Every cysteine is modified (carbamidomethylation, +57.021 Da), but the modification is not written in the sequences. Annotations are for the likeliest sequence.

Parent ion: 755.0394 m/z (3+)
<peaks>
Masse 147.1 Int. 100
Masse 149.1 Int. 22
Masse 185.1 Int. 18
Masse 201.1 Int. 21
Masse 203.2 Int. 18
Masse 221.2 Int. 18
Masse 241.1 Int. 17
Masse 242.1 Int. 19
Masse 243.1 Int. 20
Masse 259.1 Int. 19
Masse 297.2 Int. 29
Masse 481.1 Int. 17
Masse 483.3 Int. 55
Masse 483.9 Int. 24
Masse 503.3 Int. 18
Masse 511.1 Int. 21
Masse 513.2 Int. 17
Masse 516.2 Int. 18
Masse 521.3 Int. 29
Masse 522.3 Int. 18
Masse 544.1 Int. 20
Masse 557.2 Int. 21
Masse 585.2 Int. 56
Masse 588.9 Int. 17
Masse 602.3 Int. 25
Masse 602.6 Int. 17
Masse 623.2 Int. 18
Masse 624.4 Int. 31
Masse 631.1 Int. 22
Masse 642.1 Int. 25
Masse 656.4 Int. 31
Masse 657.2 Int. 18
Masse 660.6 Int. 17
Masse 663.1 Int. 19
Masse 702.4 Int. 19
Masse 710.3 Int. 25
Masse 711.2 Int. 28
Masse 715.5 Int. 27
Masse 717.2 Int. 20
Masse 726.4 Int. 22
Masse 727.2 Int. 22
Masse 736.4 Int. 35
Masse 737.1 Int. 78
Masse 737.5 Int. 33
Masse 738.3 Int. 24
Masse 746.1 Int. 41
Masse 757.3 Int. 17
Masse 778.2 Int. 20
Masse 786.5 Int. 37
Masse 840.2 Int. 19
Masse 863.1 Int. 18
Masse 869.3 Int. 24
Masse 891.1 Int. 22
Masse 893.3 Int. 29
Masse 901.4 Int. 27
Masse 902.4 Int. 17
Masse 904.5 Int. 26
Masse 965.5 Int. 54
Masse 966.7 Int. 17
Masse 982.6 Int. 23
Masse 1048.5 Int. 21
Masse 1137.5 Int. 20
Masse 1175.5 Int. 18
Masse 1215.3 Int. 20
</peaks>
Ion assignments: 147.1: y1 +K | 503.3: y5 | 602.3: y6 +V | 715.5: y7 +L | 786.5: y8 +A | 901.4: y9 +D | 1048.5: y10 +F | 711.2: y13^2 +EED | 585.2: b6 | 702.4: y13-H2O^2 | 557.2: a6 | 902.4: y9 iso1
ID: GPVM(ox)ALPCEEDFDALVSAVVK [0.90]
Modified residues: oxidation on M4
Molecular formula: C99H159N23O33S2
Monoisotopic mass: 2262.0912 Da
Mass error: +2.3 ppm
Explained intensity: 24%
Backbone bonds with an ion: 9 of 20
Protein match: DNA-binding protein SMUBP-2 (Ighmbp2, P40694)
Measured neutral mass: 2262.096 Da
Residues whose order the peaks leave open: G1-L6, P7-C8, E9-D11, S17-V20

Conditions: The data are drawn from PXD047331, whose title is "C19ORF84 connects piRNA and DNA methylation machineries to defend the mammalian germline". Origin (species): Mus musculus. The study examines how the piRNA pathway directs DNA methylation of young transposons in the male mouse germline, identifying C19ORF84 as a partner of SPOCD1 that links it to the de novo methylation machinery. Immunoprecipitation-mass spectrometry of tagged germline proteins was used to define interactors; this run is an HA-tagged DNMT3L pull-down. Proteolytic enzyme: trypsin. How were the spectra acquired? On Orbitrap Fusion Lumos, using HCD. MS2 resolution: low (0.5 m/z tolerance).